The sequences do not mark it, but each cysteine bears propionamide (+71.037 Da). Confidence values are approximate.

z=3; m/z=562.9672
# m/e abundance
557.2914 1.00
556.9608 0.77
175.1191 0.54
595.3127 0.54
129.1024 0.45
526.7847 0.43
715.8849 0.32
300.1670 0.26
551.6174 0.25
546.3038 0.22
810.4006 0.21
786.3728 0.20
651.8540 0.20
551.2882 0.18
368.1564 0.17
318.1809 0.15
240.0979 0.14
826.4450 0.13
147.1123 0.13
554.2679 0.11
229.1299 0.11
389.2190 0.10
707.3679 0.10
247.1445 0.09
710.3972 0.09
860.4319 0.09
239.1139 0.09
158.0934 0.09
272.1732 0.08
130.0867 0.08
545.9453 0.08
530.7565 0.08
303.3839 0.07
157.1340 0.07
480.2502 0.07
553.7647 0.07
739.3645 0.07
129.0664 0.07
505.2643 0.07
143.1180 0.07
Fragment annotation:
mz,ion
158.0934,y1-NH3
175.1191,y1
229.1299,a2
239.1139,b2-H2O
240.0979,b2-NH3
368.1564,b3-NH3
526.7847,y9++
556.9608,parent-H2O+++
557.2914,parent-NH3+++
595.3127,y10++
651.8540,y11++
707.3679,y12-NH3++
710.3972,y6
715.8849,y12++
ID: QQQLHGERPHLTSR [probable, 90%]
Molecular formula: C70H115N27O22 | Calculated mass: 1685.8710 Da | Error: +5.2 ppm | From protein: Coiled-coil domain-containing protein 137 (CCDC137, Q6PK04) | Residues whose order the peaks leave open: G6-R8, P9-S13

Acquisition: Sample origin: Homo sapiens. Recorded for this sample: material: anti-Flag immunoprecipitate from whole-cell lysate; extract: Flag affinity pull-down, SDS-PAGE gel bands. The enzyme used for digestion was trypsin. The peptide ions were fragmented by HCD; the mass spectrometer was Q Exactive HF.